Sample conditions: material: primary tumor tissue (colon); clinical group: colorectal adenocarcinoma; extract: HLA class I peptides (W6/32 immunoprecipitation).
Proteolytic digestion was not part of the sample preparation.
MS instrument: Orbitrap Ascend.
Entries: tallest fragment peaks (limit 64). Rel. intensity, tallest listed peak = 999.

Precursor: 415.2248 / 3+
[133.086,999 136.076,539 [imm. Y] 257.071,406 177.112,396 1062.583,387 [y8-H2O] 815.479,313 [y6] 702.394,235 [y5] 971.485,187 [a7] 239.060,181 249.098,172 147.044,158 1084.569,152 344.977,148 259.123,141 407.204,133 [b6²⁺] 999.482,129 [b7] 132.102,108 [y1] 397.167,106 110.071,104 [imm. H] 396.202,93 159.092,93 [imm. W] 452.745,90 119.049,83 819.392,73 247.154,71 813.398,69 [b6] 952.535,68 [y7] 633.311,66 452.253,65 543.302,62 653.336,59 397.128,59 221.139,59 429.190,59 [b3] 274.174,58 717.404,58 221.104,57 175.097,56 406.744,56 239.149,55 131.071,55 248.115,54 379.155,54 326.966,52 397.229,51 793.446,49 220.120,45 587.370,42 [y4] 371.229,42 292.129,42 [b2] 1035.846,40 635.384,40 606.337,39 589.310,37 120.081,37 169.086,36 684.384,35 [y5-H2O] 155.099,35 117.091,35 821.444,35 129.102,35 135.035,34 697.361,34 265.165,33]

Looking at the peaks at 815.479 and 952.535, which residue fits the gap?
Measured gap 137.056 versus residue mass 137.059: a match to histidine (H).

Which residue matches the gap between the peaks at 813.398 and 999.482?
The residue matching the gap of 186.084 is tryptophan (W), residue mass 186.079.

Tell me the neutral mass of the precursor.
(m/z − 1.00728) × 3 = 1242.653 Da.

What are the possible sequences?
#1 YQHIDRWLL | 0.99

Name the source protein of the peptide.
Eukaryotic translation initiation factor 3 subunit K (EIF3K, Q9UBQ5), residues 150 to 158.

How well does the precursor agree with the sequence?
A theoretical m/z of 415.2243 puts the error at +1.3 ppm.

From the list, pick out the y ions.
y1, y4, y5, y6 and y7.